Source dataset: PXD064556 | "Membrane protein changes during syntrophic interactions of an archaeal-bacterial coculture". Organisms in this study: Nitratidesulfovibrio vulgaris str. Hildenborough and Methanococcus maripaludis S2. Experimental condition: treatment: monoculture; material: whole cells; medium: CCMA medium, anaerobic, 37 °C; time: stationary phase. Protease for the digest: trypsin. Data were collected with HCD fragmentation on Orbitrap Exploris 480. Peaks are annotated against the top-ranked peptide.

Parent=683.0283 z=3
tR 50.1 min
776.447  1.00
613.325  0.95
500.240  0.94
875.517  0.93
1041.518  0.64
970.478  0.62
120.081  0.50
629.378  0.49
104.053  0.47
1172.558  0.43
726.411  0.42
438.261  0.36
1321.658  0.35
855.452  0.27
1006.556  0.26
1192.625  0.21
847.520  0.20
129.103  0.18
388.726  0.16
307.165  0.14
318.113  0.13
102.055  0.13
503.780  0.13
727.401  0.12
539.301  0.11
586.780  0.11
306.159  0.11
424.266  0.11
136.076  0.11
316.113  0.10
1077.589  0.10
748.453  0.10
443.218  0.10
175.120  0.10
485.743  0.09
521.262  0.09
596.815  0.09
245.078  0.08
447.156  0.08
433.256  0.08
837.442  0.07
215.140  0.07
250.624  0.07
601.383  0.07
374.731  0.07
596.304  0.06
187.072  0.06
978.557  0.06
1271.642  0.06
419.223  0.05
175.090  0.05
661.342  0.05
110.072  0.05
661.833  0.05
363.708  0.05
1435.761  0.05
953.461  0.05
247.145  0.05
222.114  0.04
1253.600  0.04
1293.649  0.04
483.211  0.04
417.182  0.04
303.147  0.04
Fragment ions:
175.120  y1 +R
306.159  y2 +M
443.218  y3 +H
222.114  y3++
500.240  y4 +G
250.624  y4++
613.325  y5 +L
307.165  y5++
726.411  y6 +I
363.708  y6++
855.452  y7 +E
970.478  y8 +D
485.743  y8++
1041.518  y9 +A
521.262  y9++
1172.558  y10 +M
586.780  y10++
1271.642  y11 +V
433.256  b3 +YRI
629.378  b5 +PV
776.447  b6 +F
388.726  b6++
875.517  b7 +V
438.261  b7++
1006.556  b8 +M
503.780  b8++
1077.589  b9 +A
539.301  b9++
1192.625  b10 +D
596.815  b10++
1321.658  b11 +E
661.342  b11++
483.211  y4-NH3
596.304  y5-NH3
837.442  y7-H2O
419.223  y7-H2O++
953.461  y8-NH3
1253.600  y11-H2O
303.147  b2-NH3
601.383  a5
748.453  a6
847.520  a7
978.557  a8
187.072  internal AD
245.078  internal DE
247.145  internal VF
316.113  internal ADE
318.113  internal MAD
417.182  internal VMAD
447.156  internal MADE
102.055  immonium E
104.053  immonium M
110.072  immonium H
120.081  immonium F
136.076  immonium Y
Peptide: YRIPVFVMADEILGHMR
Assignment confidence: firm, 99%
PTMs: none | Chemical formula: C93H147N25O23S2 | Error: +4.3 ppm | Share of listed intensity explained: 94% | Bonds covered: 13 of 16 | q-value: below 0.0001 | Measured neutral mass: 2046.063 Da | Order taken from the database: Y1-I3, P4-V5